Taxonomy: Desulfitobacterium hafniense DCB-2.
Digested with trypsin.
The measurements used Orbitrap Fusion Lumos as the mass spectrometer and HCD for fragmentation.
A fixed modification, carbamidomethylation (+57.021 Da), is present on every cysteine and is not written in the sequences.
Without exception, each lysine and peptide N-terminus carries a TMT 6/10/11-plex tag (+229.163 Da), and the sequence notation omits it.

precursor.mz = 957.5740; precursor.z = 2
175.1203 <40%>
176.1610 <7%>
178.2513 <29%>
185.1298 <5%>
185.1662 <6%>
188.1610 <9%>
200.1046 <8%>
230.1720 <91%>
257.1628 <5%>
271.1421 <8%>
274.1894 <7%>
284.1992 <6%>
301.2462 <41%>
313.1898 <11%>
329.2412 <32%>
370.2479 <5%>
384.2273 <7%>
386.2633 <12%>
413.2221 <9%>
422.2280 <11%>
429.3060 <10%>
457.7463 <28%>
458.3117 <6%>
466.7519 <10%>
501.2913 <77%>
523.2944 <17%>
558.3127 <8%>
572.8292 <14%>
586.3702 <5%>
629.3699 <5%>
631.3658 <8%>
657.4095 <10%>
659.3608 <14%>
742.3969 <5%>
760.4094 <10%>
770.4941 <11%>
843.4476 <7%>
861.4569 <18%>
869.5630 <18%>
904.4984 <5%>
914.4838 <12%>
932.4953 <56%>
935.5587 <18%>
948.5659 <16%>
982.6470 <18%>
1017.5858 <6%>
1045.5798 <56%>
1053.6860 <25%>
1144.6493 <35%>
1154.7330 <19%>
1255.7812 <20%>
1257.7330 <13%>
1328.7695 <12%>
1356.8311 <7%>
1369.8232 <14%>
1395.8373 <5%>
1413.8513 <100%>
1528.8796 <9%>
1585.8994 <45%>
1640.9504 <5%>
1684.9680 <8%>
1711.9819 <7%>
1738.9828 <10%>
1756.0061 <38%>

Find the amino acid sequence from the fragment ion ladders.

Precursor at m/z 957.5740 and 2+, hence neutral mass 1913.133 Da.

The y series goes from the C-terminus, and its starting value is water plus a proton (19.018):
y1 175.1203: +156.1025 = R
y2 274.1894: +99.0691 = V
y4 458.3117: +184.1223 = a gap that may be A + L/I (this step gives no order)
y5 586.3702: +128.0585 = Q
y6 657.4095: +71.0393 = A
y7 770.4941: +113.0846 = L/I
y8 869.5630: +99.0689 = V
y9 982.6470: +113.0840 = L/I
y10 1053.6860: +71.0390 = A
y11 1154.7330: +101.0470 = T
y12 1255.7812: +101.0482 = T
y13 1356.8311: +101.0499 = T
y14 1413.8513: +57.0202 = G
y15 1528.8796: +115.0283 = D
y16 1585.8994: +57.0198 = G
What is left from the last y ion to MH+: 328.24 = V with the terminal +229.16

Reading from the N-terminal end, the b series starts at a proton (1.007):
b1 329.2412: +328.2339 = V with the terminal +229.16
b2 386.2633: +57.0221 = G
b3 501.2913: +115.0280 = D
b4 558.3127: +57.0214 = G
b5 659.3608: +101.0481 = T
b6 760.4094: +101.0486 = T
b7 861.4569: +101.0475 = T
b8 932.4953: +71.0384 = A
b9 1045.5798: +113.0845 = L/I
b10 1144.6493: +99.0695 = V
b11 1257.7330: +113.0837 = L/I
b12 1328.7695: +71.0365 = A
b? 1640.9504: +312.1809 = an unassigned stretch
The gap from the last b ion to the whole peptide (MH+, less water) is 255.18, which corresponds to a gap that may be R + V (this step gives no order)

Result: VGDGTTTALVLAQ[184.1223]VR, incomplete where a mass is shown. Mass does not tell L from I, so L stands for either.

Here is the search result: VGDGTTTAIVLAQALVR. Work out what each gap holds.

184.1223: AL, 184.121 by calculation
The peptide's calculated mass is 1913.115 Da.

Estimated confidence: secure
Fragment assignments: y(1) 175.1203; internal-AI 185.1298; internal-AQ 200.1046; whole tag 230.1720; y(2)-17 257.1628; internal-AQA 271.1421; y(2) 274.1894; internal-AIV 284.1992; a(1) 301.2462; internal-LAQ 313.1898; b(1) 329.2412; y(3)-17 370.2479; internal-LAQA 384.2273; b(2) 386.2633; y(4) 458.3117; b(3) 501.2913; b(4) 558.3127; y(5) 586.3702; a(5) 631.3658; y(6) 657.4095; b(5) 659.3608; b(6)-18 742.3969; b(6) 760.4094; y(7) 770.4941; b(7)-18 843.4476; b(7) 861.4569; y(8) 869.5630; a(8) 904.4984; b(8)-18 914.4838; b(8) 932.4953; precursor-18(2+) 948.5659; y(9) 982.6470; a(9) 1017.5858; b(9) 1045.5798; y(10) 1053.6860; b(10) 1144.6493; y(11) 1154.7330; y(12) 1255.7812; b(11) 1257.7330; b(12) 1328.7695; y(13) 1356.8311; y(14)-18 1395.8373; y(14) 1413.8513; y(15) 1528.8796; y(16) 1585.8994; b(15) 1640.9504